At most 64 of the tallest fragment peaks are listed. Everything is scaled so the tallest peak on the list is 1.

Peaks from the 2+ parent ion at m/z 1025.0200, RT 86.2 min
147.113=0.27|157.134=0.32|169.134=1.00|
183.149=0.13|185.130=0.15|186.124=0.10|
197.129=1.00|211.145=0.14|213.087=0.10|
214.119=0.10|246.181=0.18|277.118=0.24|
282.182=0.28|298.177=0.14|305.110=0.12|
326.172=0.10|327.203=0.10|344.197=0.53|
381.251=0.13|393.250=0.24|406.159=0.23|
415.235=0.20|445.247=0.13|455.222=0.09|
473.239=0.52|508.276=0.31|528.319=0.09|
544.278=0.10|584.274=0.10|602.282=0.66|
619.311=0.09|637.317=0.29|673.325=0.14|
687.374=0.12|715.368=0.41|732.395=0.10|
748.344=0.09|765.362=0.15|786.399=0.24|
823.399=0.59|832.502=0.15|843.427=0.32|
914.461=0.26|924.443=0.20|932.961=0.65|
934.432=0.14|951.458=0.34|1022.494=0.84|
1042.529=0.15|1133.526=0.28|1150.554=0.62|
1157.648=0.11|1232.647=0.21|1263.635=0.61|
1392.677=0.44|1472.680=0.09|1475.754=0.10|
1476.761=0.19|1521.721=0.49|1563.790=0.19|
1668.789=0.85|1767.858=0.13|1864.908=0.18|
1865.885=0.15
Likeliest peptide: AIPVFEELQAQWEDFVK - 0.99
Modified residues: none | Precursor mass error: -0.0 ppm | Share of listed intensity explained: 78% | Cleavages seen: 15 of 16 | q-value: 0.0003 | Species: Psylliodes chrysocephalus | Neutral mass: 2048.025 Da
Peak labels:
147.113=0.27 "y(1)"|157.134=0.32 "a(2)"|169.134=1.00 "int(PV-CO)"|
183.149=0.13 "int(IP-CO)"|185.130=0.15 "b(2)"|186.124=0.10 "unknown"|
197.129=1.00 "int(PV)"|211.145=0.14 "int(IP)"|213.087=0.10 "unknown"|
214.119=0.10 "unknown"|246.181=0.18 "y(2)"|277.118=0.24 "int(FE)"|
282.182=0.28 "b(3)"|298.177=0.14 "unknown"|305.110=0.12 "unknown"|
326.172=0.10 "unknown"|327.203=0.10 "unknown"|344.197=0.53 "int(PVF)"|
381.251=0.13 "b(4)"|393.250=0.24 "y(3)"|406.159=0.23 "int(FEE)"|
415.235=0.20 "unknown"|445.247=0.13 "unknown"|455.222=0.09 "unknown"|
473.239=0.52 "int(PVFE)"|508.276=0.31 "y(4)"|528.319=0.09 "b(5)"|
544.278=0.10 "unknown"|584.274=0.10 "unknown"|602.282=0.66 "int(PVFEE)"|
619.311=0.09 "y(5)-H2O"|637.317=0.29 "y(5)"|673.325=0.14 "unknown"|
687.374=0.12 "unknown"|715.368=0.41 "int(PVFEEL)"|732.395=0.10 "unknown"|
748.344=0.09 "unknown"|765.362=0.15 "unknown"|786.399=0.24 "b(7)"|
823.399=0.59 "y(6)"|832.502=0.15 "unknown"|843.427=0.32 "unknown"|
914.461=0.26 "unknown"|924.443=0.20 "y(15)-NH3^2+"|932.961=0.65 "y(15)^2+"|
934.432=0.14 "y(7)-NH3"|951.458=0.34 "y(7)"|1022.494=0.84 "y(8)"|
1042.529=0.15 "unknown"|1133.526=0.28 "y(9)-NH3"|1150.554=0.62 "y(9)"|
1157.648=0.11 "unknown"|1232.647=0.21 "unknown"|1263.635=0.61 "y(10)"|
1392.677=0.44 "y(11)"|1472.680=0.09 "unknown"|1475.754=0.10 "unknown"|
1476.761=0.19 "unknown"|1521.721=0.49 "y(12)"|1563.790=0.19 "unknown"|
1668.789=0.85 "y(13)"|1767.858=0.13 "y(14)"|1864.908=0.18 "y(15)"|
1865.885=0.15 "unknown"

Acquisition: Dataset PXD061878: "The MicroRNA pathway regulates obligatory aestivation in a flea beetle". The sample was obtained from Psylliodes chrysocephalus. The enzyme used for digestion was trypsin. Spectra were acquired by HCD fragmentation; the instrument was Q Exactive.